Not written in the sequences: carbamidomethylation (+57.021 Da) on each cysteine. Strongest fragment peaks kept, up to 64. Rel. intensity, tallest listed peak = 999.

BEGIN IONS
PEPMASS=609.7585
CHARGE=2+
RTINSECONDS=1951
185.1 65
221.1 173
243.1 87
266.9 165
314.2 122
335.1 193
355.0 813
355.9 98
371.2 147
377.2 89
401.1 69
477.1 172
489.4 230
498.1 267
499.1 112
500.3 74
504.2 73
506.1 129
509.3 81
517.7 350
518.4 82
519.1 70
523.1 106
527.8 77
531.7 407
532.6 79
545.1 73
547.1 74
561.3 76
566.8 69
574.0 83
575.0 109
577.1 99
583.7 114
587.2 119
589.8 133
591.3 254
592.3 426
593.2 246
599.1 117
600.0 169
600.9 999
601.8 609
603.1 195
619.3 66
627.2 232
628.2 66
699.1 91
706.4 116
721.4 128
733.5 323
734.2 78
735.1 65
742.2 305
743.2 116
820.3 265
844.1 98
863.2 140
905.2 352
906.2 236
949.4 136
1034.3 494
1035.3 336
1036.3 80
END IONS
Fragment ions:
m/z 335.1: y2+ +CR
m/z 498.1: y3+ +Y
m/z 627.2: y4+ +E
m/z 742.2: y5+ +D
m/z 905.2: y6+ +Y
m/z 1034.3: y7+ +E
m/z 517.7: y7++
m/z 185.1: b2+ +AI
m/z 314.2: b3+ +E
m/z 477.1: b4+ +Y
m/z 592.3: b5+ +D
m/z 721.4: b6+ +E
m/z 600.9: precursor-H2O++
m/z 499.1: y3+ isotope
m/z 628.2: y4+ isotope
m/z 743.2: y5+ isotope
m/z 906.2: y6+ isotope
m/z 1035.3: y7+ isotope
Best match: AIEYDEYCR - 99%
Mods: only the fixed ones
Elemental formula: C52H75N13O19S
Calculated monoisotopic mass: 1217.5023 Da
Precursor error: +0.1 ppm
Intensity explained: 41%
Backbone bonds with an ion: 6 of 8
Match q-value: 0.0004
Measured neutral mass: 1217.502 Da
Order taken from the database: A1-I2, C8-R9

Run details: Proteins were digested with trypsin. Note that fragmentation was by CID. Fragment masses are of low resolution, good to about 0.5 m/z.